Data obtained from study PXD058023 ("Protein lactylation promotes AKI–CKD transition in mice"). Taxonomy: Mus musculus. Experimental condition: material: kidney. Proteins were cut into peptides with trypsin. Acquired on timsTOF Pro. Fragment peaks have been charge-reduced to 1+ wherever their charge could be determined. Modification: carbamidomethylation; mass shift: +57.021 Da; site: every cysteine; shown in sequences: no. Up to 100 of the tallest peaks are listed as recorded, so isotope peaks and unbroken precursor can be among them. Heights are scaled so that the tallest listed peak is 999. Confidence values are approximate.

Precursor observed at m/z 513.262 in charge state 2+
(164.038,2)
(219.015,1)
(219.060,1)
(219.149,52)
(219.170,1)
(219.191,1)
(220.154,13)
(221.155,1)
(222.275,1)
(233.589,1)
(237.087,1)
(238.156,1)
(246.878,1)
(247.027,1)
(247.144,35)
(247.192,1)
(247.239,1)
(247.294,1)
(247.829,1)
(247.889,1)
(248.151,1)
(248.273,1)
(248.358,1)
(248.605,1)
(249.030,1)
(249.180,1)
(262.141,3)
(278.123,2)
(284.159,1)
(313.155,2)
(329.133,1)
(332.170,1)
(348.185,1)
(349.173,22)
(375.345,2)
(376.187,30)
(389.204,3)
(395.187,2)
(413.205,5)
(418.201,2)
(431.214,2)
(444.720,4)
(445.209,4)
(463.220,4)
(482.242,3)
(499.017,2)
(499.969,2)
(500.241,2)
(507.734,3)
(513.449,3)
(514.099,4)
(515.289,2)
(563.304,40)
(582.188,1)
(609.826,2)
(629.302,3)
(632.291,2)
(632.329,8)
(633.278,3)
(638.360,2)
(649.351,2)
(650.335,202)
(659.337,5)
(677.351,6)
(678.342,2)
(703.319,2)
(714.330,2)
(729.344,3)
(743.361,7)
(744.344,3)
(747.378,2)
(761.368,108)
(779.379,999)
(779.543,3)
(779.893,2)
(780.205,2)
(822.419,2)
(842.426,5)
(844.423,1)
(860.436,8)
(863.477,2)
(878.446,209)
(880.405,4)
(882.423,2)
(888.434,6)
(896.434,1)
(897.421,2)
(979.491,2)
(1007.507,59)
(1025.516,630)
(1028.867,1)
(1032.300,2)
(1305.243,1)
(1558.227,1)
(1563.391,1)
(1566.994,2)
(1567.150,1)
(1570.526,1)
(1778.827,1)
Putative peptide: FVESK(hib)SDK
Estimated confidence: 90%
Alternative assignments: none found
Modifications: hydroxyisobutyrylation on K5
Molecular formula: C45H72N10O17
Intensity explained: 93%
Backbone bonds with an ion: 6 of 7
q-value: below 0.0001
From protein: Methylmalonate-semialdehyde/malonate-semialdehyde dehydrogenase [acylating], mitochondrial (Aldh6a1, Q9EQ20)
Residues: 48-55
Neutral mass: 1024.509 Da
Labelled peaks: y6 at 779.379, p at 1025.516, y7 at 878.446, y5 at 650.335, y6-18 at 761.368, a2 at 219.149, y4 at 563.304, b2 at 247.144, b3 at 376.187, y3 at 349.173, a2 M+1 at 220.154, y7-18 at 860.436, y5-18 at 632.329, b5 at 677.351, b5-18 at 659.337, b4 at 463.220, b4-18 at 445.209, y2 at 262.141, int. SK(hib)S at 389.204, y7-17(2+) at 431.214, a5 at 649.351, a2 M+2 at 221.155